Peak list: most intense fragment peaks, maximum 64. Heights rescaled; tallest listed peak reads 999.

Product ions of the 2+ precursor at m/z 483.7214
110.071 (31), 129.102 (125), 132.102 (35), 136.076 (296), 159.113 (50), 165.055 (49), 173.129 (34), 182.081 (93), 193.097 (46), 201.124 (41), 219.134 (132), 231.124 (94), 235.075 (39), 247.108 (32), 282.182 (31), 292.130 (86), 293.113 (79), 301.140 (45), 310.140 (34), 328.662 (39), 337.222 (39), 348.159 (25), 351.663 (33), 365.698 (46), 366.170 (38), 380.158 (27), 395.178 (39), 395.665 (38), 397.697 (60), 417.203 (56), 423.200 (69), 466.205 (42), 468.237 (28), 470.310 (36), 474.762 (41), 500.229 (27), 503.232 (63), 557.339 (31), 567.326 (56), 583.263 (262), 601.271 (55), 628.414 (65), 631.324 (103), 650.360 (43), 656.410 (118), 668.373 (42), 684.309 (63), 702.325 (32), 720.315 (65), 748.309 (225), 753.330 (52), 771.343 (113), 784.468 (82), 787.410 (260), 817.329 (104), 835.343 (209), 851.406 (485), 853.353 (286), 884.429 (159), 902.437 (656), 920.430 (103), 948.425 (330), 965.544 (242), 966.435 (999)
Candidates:
1. DGYKHM[+15.9949]SL (99%)
Precursor mass error: +0.6 ppm; Matched intensity: 53%; Cleavages seen: 7 of 7; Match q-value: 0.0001; Source protein: Alpha-galactosidase A (GLA, P06280); Location: 182-189; Residues the ladder does not order: none
Peak assignments: 966.435 is parent, 851.406 is y7, 136.076 is Imm-Y, 583.263 is b5-H2O, 787.410 is y7-CH4SO, 748.309 is b6, 835.343 is b7, 219.134 is y2, 771.343 is b7-CH4SO, 817.329 is b7-H2O, 631.324 is y5, 720.315 is a6, 503.232 is y4, 684.309 is b6-CH4SO, 397.697 is y6++, 417.203 is y7-H2O++, 567.326 is y5-CH4SO, 601.271 is b5, 365.698 is y6-CH4SO++, 301.140 is b5++, 201.124 is y2-H2O, 366.170 is y3, 132.102 is y1, 110.071 is Imm-H, 500.229 is KHM[+15.9949]S internal, 348.159 is y3-H2O
Probably mixed in: KKNVSVQY, 2+, precursor 483.27. Ions: 182.081 is y1, 310.140 is y2, 470.310 is b4, 557.339 is b5, 656.410 is b6, 784.468 is b7

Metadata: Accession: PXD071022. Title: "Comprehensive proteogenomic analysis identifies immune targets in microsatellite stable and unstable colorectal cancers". In terms of species, the sample is from Homo sapiens. Sample details: material: primary tumor tissue (colon); clinical group: colorectal adenocarcinoma; extract: HLA class I peptides (W6/32 immunoprecipitation). Peptides analyzed as is, no protease digest. The measurements were made on Orbitrap Ascend.